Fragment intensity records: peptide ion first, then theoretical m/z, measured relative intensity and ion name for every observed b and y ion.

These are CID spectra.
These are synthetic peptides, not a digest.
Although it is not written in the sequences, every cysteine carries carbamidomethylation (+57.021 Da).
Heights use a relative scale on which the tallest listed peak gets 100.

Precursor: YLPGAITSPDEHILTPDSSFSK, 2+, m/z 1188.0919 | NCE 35
502.266;2[b5] 555.277;7[y5] 615.350;2[b6] 767.357;23[y7] 803.430;2[b8] 868.405;13[y8] 880.921;3[y16(2+)] 937.463;3[y17(2+)]
972.981;2[y18(2+)] 981.489;10[y9] 1015.509;2[b10] 1050.018;100[y20(2+)] 1094.573;4[y10] 1106.560;1[y21(2+)] 1144.552;2[b11] 1231.632;8[y11]
1281.611;2[b12] 1360.674;6[y12] 1394.695;6[b13] 1507.779;8[b14] 1572.754;15[y14] 1608.827;10[b15] 1659.786;7[y15] 1760.834;8[y16]
1820.906;3[b17] 1873.918;2[y17]

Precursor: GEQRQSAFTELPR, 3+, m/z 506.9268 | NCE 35
175.119;5[y1] 187.071;10[b2] 257.653;3[y4(2+)] 272.172;25[y2] 300.148;3[b5(2+)] 308.177;31[y5(2+)] 315.130;5[b3] 343.664;11[b6(2+)]
379.183;86[b7(2+)] 381.711;70[y6(2+)] 385.256;54[y3] 417.229;8[y7(2+)] 452.717;55[b8(2+)] 460.745;5[y8(2+)] 471.231;9[b4] 514.298;59[y4]
524.775;3[y9(2+)] 567.762;27[b10(2+)] 599.290;9[b5] 602.825;9[y10(2+)] 615.346;100[y5] 624.304;26[b11(2+)] 666.855;32[y11(2+)] 672.831;4[b12(2+)]
686.322;10[b6] 731.376;1[y12(2+)] 757.359;51[b7] 762.414;66[y6] 833.452;6[y7] 904.427;19[b8] 1005.475;1[b9]

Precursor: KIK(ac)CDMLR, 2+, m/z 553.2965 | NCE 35
175.119;8[y1] 242.186;5[b2] 288.203;3[y2] 347.654;3[y5(2+)] 409.699;1[b6(2+)] 412.292;7[b3] 419.243;54[y3] 432.707;11[y6(2+)]
466.241;2[b7(2+)] 489.249;24[y7(2+)] 534.270;15[y4] 572.323;2[b4] 687.349;43[b5] 694.301;43[y5] 818.390;7[b6] 864.407;100[y6]
931.474;14[b7] 977.491;66[y7]

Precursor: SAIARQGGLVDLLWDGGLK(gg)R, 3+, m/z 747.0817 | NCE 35
272.160;3[b3] 294.185;2[y4(2+)] 314.182;2[b6(2+)] 322.696;2[y5(2+)] 343.198;2[b4] 371.204;4[b8(2+)] 417.257;12[y2] 427.746;6[b9(2+)]
473.249;17[y7(2+)] 477.280;4[b10(2+)] 499.299;7[b5] 529.791;10[y8(2+)] 530.341;10[y3] 534.793;43[b11(2+)] 586.333;6[y9(2+)] 587.362;17[y4]
591.336;46[b12(2+)] 627.357;10[b6] 644.384;75[y5] 647.878;50[b13(2+)] 684.379;16[b7] 693.380;5[y11(2+)] 740.917;4[b14(2+)] 741.400;3[b8]
759.411;63[y6] 778.433;6[y13(2+)] 798.431;16[b15(2+)] 806.944;8[y14(2+)] 826.941;10[b16(2+)] 854.484;18[b9] 855.452;14[b17(2+)] 911.994;9[b18(2+)]
945.490;100[y7] 949.024;6[y16(2+)] 953.553;18[b10] 984.542;7[y17(2+)] 1033.063;12[b19(2+)] 1041.084;6[y18(2+)] 1058.574;16[y8] 1068.580;26[b11]
1076.603;4[y19(2+)] 1171.658;1[y9] 1181.664;18[b12] 1286.685;5[y10] 1294.748;20[b13] 1385.754;1[y11] 1480.827;1[b14]

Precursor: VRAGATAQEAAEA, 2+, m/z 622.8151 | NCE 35
219.098;2[y2] 290.135;2[y3] 327.214;2[b3] 361.172;2[y4] 442.733;2[b9(2+)] 455.272;5[b5] 478.251;14[b10(2+)] 490.214;3[y5]
513.770;29[b11(2+)] 556.320;4[b6] 578.291;100[b12(2+)] 627.357;2[b7] 689.310;1[y7] 755.416;8[b8] 790.358;1[y8] 884.458;8[b9]
955.496;13[b10] 1026.533;21[b11]

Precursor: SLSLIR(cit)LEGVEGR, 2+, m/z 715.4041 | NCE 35
232.140;16[y2] 288.155;3[b3] 361.183;43[y3] 401.239;9[b4] 457.271;1[b8(2+)] 460.251;18[y4] 514.324;26[b5] 515.288;8[y9(2+)]
517.273;100[y5] 571.830;6[y10(2+)] 615.346;22[y11(2+)] 628.348;7[b12(2+)] 646.315;60[y6] 671.409;7[b6] 759.400;59[y7] 784.493;11[b7]
913.535;23[b8] 916.485;55[y8] 970.557;6[b9] 1029.569;19[y9] 1069.625;26[b10] 1142.653;3[y10] 1198.668;15[b11] 1229.685;5[y11]
1255.689;2[b12]

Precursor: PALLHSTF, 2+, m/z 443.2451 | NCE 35
166.086;48[y1] 169.097;46[b2] 267.134;57[y2] 282.181;28[b3] 310.182;15[b6(2+)] 354.166;17[y3] 359.200;4[y6(2+)] 360.706;100[b7(2+)]
395.265;15[b4] 491.225;30[y4] 532.324;74[b5] 604.309;26[y5] 619.356;26[b6] 717.393;72[y6] 720.404;41[b7] 788.430;30[y7]

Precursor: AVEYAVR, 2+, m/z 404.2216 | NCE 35
171.113;33[b2] 175.119;4[y1] 274.187;5[y2] 300.155;12[b3] 319.169;7[y5(2+)] 345.224;8[y3] 368.703;3[y6(2+)] 463.219;4[b4]
508.288;29[y4] 534.256;4[b5] 633.324;3[b6] 637.330;100[y5]

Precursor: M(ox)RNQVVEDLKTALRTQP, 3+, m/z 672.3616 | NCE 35
323.160;3[b5(2+)] 372.695;2[b6(2+)] 437.216;3[b7(2+)] 457.775;15[y8(2+)] 494.729;10[b8(2+)] 501.278;11[y4] 514.317;34[y9(2+)] 546.245;6[b4]
551.271;5[b9(2+)] 571.830;11[y10(2+)] 614.362;23[y5] 615.319;15[b10(2+)] 636.351;8[y11(2+)] 645.314;58[b5] 665.843;2[b11(2+)] 685.399;27[y6]
701.361;5[b12(2+)] 744.382;15[b6] 757.903;5[b13(2+)] 786.447;100[y7] 799.449;5[y14(2+)] 835.954;13[b14(2+)] 856.471;5[y15(2+)] 873.425;15[b7]
886.478;10[b15(2+)] 914.542;16[y8] 950.507;37[b16(2+)] 988.452;58[b8] 1027.626;3[y9] 1101.536;34[b9] 1142.653;3[y10] 1229.631;3[b10]

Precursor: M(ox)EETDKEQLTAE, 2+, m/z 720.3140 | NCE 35
219.098;13[y2] 277.085;8[b2] 320.145;24[y3] 406.128;13[b3] 433.229;18[y4] 504.203;5[b8(2+)] 507.176;11[b4] 560.745;11[b9(2+)]
561.288;16[y5] 582.275;8[y10(2+)] 611.269;97[b10(2+)] 622.202;18[b5] 646.787;97[b11(2+)] 690.330;11[y6] 750.297;8[b6] 818.425;11[y7]
879.340;16[b7] 933.452;11[y8] 1007.399;39[b8] 1034.500;24[y9] 1120.483;100[b9] 1163.543;18[y10] 1221.530;47[b10] 1292.568;5[b11]

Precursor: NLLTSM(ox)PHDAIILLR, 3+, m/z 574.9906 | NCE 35
201.147;1[y3(2+)] 228.134;11[b2] 341.218;14[b3] 442.266;4[b4] 514.371;1[y4] 524.319;10[y9(2+)] 597.837;2[y10(2+)] 641.353;22[y11(2+)]
676.333;1[b6] 691.877;49[y12(2+)] 698.492;1[y6] 748.419;100[y13(2+)]

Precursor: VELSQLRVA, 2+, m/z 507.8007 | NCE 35
189.123;16[y2] 229.118;62[b2] 229.658;5[y4(2+)] 342.202;21[b3] 345.224;35[y3] 393.745;28[y7(2+)] 413.743;26[b7(2+)] 429.234;9[b4]
458.309;46[y4] 463.277;62[b8(2+)] 557.293;17[b5] 586.367;20[y5] 670.377;15[b6] 673.399;54[y6] 786.483;100[y7] 826.478;50[b7]
915.526;3[y8] 925.547;2[b8]

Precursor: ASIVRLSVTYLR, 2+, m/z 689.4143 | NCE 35
272.160;8[b3] 288.203;9[y2] 369.711;2[y6(2+)] 371.229;9[b4] 451.266;12[y3] 464.285;6[b9(2+)] 504.303;11[y8(2+)] 527.330;31[b5]
545.816;8[b10(2+)] 552.314;27[y4] 553.838;13[y9(2+)] 602.358;3[b11(2+)] 610.380;12[y10(2+)] 640.414;11[b6] 651.382;27[y5] 653.896;14[y11(2+)]
727.446;15[b7] 738.414;71[y6] 826.515;32[b8] 851.499;100[y7] 927.562;28[b9] 1007.600;2[y8] 1090.625;66[b10] 1203.710;66[b11]